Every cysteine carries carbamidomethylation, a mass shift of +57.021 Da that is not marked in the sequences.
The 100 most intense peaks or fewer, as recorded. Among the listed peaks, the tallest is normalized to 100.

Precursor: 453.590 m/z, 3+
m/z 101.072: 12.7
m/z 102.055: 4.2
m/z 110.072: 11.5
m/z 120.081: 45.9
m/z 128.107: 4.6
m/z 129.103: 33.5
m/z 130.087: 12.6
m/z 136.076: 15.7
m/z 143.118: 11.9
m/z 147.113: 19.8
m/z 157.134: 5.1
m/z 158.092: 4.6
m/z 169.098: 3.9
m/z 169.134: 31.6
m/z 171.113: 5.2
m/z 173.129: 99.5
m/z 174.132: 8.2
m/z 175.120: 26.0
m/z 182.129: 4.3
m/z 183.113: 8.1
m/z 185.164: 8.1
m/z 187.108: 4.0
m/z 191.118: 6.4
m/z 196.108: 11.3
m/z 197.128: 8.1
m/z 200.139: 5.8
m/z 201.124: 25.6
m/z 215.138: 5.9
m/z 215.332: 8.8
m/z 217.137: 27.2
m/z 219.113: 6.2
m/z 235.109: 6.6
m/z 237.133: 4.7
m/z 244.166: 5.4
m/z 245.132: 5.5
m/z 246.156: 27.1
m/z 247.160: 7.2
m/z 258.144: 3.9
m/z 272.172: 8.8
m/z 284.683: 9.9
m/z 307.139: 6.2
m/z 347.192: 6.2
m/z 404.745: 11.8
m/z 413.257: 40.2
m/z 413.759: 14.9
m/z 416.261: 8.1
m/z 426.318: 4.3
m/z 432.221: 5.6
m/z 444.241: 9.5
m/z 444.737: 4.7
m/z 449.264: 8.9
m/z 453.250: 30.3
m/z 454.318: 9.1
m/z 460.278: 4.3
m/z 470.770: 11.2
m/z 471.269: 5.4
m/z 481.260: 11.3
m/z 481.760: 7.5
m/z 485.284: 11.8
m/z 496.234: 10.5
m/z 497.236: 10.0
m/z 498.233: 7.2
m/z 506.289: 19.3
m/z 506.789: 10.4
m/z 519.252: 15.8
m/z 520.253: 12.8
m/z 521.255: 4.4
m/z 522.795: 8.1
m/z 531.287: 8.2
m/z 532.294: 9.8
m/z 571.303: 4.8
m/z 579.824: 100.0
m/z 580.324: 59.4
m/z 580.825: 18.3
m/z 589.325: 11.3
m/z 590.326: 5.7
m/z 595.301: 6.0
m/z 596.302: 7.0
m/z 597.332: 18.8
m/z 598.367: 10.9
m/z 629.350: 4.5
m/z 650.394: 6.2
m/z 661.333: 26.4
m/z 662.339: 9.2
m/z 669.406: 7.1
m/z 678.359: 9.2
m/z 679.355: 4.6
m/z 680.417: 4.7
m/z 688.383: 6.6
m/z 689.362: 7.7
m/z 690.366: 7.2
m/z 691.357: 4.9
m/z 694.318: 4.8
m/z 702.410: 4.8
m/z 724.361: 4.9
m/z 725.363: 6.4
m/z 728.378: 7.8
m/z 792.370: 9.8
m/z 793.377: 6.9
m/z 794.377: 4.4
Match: TVFADQGPVLRR (prob. 99%)
Modified residues: none
Formula: C60H99N19O17
Monoisotopic mass: 1357.7466 Da
Explained intensity: 41%
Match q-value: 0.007
From protein: Large ribosomal subunit protein uL22c (rpl22, D1J747)
Organism: Ectocarpus siliculosus
Fragment assignments:
mz,ion
101.072,Imm-Q
120.081,Imm-F
158.092,y1-NH3
173.129,a2
174.132,a2 iso1
175.120,y1
183.113,b2-H2O
201.124,b2
404.745,y7-NH3 2+
413.257,y7 2+
413.759,y7 2+ iso1
470.770,y8 2+
471.269,y8 2+ iso1
506.289,y9 2+
506.789,y9 2+ iso1
579.824,y10 2+
580.324,y10 2+ iso1
580.825,y10 2+ iso2
680.417,y6-NH3
Likely interfering peptide: HVGMAVAGLSADAR [z=3] - y2 246.156, y4 432.221, b5 496.234, y5 519.252, b6 595.301, y7 689.362

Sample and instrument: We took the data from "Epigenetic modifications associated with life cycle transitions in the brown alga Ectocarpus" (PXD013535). Species: Ectocarpus siliculosus. The sample: strain: Ec32; material: histones from isolated nuclei; extract: acid-extracted histones, SDS-PAGE gel band, protease digest. enzyme=trypsin. MS instrument: Q Exactive HF-X | fragmentation: HCD.